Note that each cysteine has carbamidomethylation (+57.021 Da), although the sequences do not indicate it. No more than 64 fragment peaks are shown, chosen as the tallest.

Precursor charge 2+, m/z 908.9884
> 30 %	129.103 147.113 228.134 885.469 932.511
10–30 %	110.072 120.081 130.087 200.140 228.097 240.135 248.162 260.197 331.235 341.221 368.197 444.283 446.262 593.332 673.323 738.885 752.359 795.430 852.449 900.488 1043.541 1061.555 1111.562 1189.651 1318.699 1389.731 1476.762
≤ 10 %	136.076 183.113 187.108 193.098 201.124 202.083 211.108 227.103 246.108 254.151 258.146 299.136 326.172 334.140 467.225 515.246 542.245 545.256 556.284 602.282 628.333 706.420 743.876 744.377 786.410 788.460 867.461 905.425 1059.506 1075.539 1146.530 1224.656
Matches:
1) INLSAEKEPEIFDAIK 99%
Elemental formula: C82H133N19O27 | Calculated mass: 1815.9618 Da | Precursor error: +0.2 ppm | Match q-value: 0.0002 | Protein: Phosphoenolpyruvate carboxykinase (ATP) (PCK1, P10963) | Taxon: Saccharomyces cerevisiae | Termini: one end was not made by the enzyme
Explained peaks:
| m/z | ion |
|---|---|
| 120.081 | F immonium |
| 129.103 | y1-H2O |
| 130.087 | y1-NH3 |
| 147.113 | y1 |
| 183.113 | int. LS-H2O |
| 200.140 | a2 |
| 201.124 | int. LS |
| 211.108 | b2-NH3 |
| 227.103 | int. EP |
| 228.134 | b2 |
| 240.135 | int. EK-H2O |
| 258.146 | int. EK |
| 260.197 | y2 |
| 331.235 | y3 |
| 334.140 | int. FDA |
| 341.221 | b3 |
| 446.262 | y4 |
| 556.284 | b10(2+) |
| 593.332 | y5 |
| 602.282 | int. PEIFD |
| 628.333 | b6 |
| 673.323 | int. PEIFDA |
| 706.420 | y6 |
| 738.885 | y13(2+) |
| 743.876 | b13(2+) |
| 744.377 | b13(2+) iso1 |
| 795.430 | y14(2+) |
| 852.449 | y15(2+) |
| 867.461 | b8-H2O |
| 885.469 | b8 |
| 932.511 | y8 |
| 1043.541 | y9-H2O |
| 1061.555 | y9 |
| 1111.562 | b10 |
| 1189.651 | y10 |
| 1224.656 | b11 |
| 1318.699 | y11 |
| 1389.731 | y12 |
| 1476.762 | y13 |

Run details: Sample: Saccharomyces cerevisiae. Conditions of this sample: material: affinity-purified protein complexes from cell lysate; medium: YPD rich medium; time: grown to OD600 1.0; extract: anti-FLAG or IgG bead affinity purification, on-bead trypsin digest. Peptides were produced with trypsin as the protease. Fragmentation: HCD; instrument: Q Exactive HF.